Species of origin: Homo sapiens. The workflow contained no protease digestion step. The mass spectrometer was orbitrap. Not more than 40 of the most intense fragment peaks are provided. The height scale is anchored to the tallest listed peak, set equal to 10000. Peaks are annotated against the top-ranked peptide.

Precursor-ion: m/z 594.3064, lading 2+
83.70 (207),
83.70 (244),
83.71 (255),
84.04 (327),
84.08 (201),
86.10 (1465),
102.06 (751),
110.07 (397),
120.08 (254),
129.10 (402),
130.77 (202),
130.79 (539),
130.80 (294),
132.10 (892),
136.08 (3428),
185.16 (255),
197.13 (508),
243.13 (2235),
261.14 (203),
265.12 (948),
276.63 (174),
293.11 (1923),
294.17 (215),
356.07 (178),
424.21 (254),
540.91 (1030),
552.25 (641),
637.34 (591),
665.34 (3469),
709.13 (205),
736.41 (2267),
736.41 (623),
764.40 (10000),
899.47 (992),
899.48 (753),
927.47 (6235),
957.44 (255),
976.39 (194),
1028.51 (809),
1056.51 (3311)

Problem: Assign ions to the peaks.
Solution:
y1 +L 132.10
y2 +E 261.14
y3 +Y 424.21
b2 +HR 294.17
b4 +EE 552.25
b4^2+ 276.63
b5 +L 665.34
b6 +V 764.40
b7 +Y 927.47
b8 +E 1056.51
y2-H2O 243.13
a5 637.34
a6 736.41
a7 899.47
a8 1028.51
int YE-CO 265.12
int YE 293.11
E-H2O immonium 84.04
L/I immonium 86.10
E immonium 102.06
H immonium 110.07
Y immonium 136.08

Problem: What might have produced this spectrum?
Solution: HREELVYEL
Probability correct: 0.99